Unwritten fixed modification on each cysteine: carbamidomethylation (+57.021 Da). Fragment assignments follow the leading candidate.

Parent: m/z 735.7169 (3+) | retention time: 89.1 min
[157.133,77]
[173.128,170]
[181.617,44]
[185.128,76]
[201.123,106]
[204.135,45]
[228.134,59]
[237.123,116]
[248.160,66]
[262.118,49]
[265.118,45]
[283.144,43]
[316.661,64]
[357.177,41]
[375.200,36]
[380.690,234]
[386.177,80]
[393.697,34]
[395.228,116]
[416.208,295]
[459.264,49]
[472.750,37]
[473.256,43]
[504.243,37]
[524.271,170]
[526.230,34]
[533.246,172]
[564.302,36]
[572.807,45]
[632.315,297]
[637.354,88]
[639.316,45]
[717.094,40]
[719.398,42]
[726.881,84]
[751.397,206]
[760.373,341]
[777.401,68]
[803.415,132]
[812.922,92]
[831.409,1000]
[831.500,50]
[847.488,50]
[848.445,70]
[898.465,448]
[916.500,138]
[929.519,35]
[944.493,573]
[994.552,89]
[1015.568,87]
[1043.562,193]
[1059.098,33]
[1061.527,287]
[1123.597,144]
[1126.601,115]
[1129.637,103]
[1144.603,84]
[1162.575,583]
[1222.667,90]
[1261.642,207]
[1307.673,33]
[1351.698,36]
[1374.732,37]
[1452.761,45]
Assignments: 831.409 (b7); 1162.575 (y9); 944.493 (b8); 898.465 (y7); 760.373 (b6); 632.315 (b5); 416.208 (b7 2+); 1061.527 (y8); 380.690 (b6 2+); 1261.642 (y10); 751.397 (y6); 1043.562 (b9); 533.246 (b4); 173.128 (internal VT-CO); 524.271 (y4); 916.500 (a8); 803.415 (a7); 237.123 (internal TY-CO); 395.228 (y3); 1126.601 (b10-H2O); 201.123 (internal VT); 637.354 (y5); 1015.568 (a9); 1144.603 (b10); 386.177 (b3); 157.133 (internal AL-CO); 185.128 (internal AL); 248.160 (y2); 316.661 (b5 2+); 228.134 (internal VQ); 262.118 (internal FN); 265.118 (internal TY); 572.807 (b10 2+); 473.256 (b8 2+ isotope); 357.177 (internal NIE); 1374.732 (y11); 472.750 (b8 2+); 504.243 (internal FNIE); 375.200 (internal FVQ); 526.230 (internal TYFN); 1307.673 (b11)
Best candidate: RNDFVQALVTYFNIEFTK (prob. 99%)
Elemental formula: C103H153N25O29
Cleavages seen: 14 of 17
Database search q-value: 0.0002
Neutral mass: 2204.129 Da
Residues whose order the peaks leave open: R1-D3, T17-K18

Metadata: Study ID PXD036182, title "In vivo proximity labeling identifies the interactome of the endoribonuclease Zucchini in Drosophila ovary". The sample under study is from Drosophila melanogaster. Recorded for this sample: material: ovary; extract: streptavidin-enriched biotinylated peptides. Protein cleavage by trypsin. Measured on Orbitrap Eclipse (HCD).